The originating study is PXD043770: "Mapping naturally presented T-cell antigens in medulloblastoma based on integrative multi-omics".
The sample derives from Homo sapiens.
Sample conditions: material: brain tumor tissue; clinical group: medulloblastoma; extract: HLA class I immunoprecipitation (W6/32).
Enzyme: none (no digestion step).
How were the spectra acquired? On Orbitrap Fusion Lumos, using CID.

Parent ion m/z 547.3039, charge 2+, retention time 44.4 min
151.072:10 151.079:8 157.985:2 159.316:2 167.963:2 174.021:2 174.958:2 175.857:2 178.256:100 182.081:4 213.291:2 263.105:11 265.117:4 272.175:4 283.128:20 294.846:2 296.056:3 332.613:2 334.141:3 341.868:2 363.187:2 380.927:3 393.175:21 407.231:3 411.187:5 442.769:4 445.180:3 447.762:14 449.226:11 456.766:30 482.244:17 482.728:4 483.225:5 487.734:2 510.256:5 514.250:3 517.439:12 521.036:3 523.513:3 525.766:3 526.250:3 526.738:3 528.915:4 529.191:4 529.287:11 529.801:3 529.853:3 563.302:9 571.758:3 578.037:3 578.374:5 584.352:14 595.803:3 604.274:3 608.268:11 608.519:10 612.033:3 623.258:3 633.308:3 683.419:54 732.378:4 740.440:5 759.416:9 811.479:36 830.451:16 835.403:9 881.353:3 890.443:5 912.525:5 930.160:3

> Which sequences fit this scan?
GGSRLLVGATY (99%)

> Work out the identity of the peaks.
y1+ 182.081, y2-H2O+ 265.117, y2+ 283.128, y4-H2O+ 393.175, y4+ 411.187, b10-H2O++ 447.762, b10++ 456.766, y5+ 510.256, b6+ 584.352, b7+ 683.419, b8+ 740.440, b9+ 811.479, b10+ 912.525